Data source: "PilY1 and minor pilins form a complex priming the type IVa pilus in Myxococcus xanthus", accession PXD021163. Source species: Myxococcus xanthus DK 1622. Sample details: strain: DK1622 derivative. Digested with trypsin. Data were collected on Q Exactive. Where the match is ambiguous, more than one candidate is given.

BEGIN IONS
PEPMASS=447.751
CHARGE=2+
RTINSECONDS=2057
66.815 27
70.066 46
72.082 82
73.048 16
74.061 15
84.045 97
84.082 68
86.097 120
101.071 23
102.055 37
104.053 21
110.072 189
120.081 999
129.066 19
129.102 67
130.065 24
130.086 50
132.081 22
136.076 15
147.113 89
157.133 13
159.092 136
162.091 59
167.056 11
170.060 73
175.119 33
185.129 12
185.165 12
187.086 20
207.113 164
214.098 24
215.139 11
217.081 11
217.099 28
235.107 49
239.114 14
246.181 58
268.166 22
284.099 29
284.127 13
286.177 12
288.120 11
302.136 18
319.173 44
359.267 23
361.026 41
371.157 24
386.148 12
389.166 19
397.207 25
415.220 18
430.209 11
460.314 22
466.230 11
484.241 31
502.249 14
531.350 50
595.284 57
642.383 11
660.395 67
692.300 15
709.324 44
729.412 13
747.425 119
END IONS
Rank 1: FSEATLVK
Conf.: confident
Formula: C41H67N9O13
Theoretical neutral mass: 893.4858 Da
Explained intensity: 67%
Bonds covered: 7 of 7
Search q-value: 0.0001
Protein match: DNA topoisomerase 1 (topA, Q1D812)
Protein positions: 942-949
Order not fixed by the main ion series: none
Fragment ions: {"imm(V)": 72.082, "imm(T)": 74.061, "imm(E-H2O)": 84.045, "imm(K-NH3)": 84.082, "imm(L/I)": 86.097, "imm(E)": 102.055, "imm(F)": 120.081, "y1-H2O": 129.102, "y1-NH3": 130.086, "y1": 147.113, "a2": 207.113, "internal-TL": 215.139, "internal-SE": 217.081, "b2-H2O": 217.099, "b2": 235.107, "y2": 246.181, "internal-ATL-H2O": 268.166, "internal-EAT-H2O": 284.127, "internal-ATL": 286.177, "internal-SEA": 288.120, "internal-EAT": 302.136, "y3": 359.267, "internal-SEAT": 389.166, "internal-EATL": 415.220, "y4": 460.314, "y5": 531.350, "y6-H2O": 642.383, "y6": 660.395, "y7-H2O": 729.412, "y7": 747.425}